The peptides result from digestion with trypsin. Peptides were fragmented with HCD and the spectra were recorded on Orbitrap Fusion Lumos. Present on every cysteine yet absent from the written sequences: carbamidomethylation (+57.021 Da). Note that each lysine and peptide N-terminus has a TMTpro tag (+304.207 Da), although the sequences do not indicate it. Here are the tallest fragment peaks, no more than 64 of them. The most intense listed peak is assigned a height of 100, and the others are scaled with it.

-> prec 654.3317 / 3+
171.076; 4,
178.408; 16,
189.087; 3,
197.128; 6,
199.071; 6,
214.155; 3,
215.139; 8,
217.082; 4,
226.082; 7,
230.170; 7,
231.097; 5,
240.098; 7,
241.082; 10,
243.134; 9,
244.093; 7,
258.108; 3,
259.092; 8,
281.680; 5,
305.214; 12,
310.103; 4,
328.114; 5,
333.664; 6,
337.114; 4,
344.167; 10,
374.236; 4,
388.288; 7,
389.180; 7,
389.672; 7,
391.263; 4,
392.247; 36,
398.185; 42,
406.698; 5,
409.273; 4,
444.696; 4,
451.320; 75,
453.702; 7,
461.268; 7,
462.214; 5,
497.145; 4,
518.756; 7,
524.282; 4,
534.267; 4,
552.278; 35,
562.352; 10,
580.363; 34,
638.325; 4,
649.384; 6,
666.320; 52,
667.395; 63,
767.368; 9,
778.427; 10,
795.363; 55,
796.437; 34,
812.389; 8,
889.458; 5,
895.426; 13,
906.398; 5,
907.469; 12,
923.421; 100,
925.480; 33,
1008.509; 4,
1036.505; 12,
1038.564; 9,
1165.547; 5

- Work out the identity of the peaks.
  451.32: y1, 580.36: y2, 667.40: y3, 796.44: y4, 925.48: y5, 1038.56: y6, 392.25: b1, 552.28: b2, 666.32: b3, 795.36: b4, 923.42: b5, 1036.51: b6, 1165.55: b7, 562.35: y2-H2O, 281.68: y2-H2O++, 649.38: y3-H2O, 778.43: y4-H2O, 907.47: y5-H2O, 534.27: b2-H2O, 906.40: b5-NH3, 524.28: a2, 638.33: a3, 767.37: a4, 895.43: a5, 1008.51: a6, 189.09: int(ES-CO), 199.07: int(ES-H2O), 215.14: int(IE-CO), 217.08: int(ES), 226.08: int(NE-H2O), 231.10: int(EE-CO), 240.10: int(EQ-H2O), 241.08: int(EE-H2O), 243.13: int(IE), 244.09: int(NE), 258.11: int(EQ), 259.09: int(EE), 305.21: tag ion

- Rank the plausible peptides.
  {"SCNEQIEESEK": 0.99}

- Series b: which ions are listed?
  b1, b2, b3, b4, b5, b6 and b7.

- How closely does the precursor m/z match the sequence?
  The m/z calculates to 654.3308, so the error is +1.4 ppm.

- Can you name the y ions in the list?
  y1, y2, y3, y4, y5 and y6.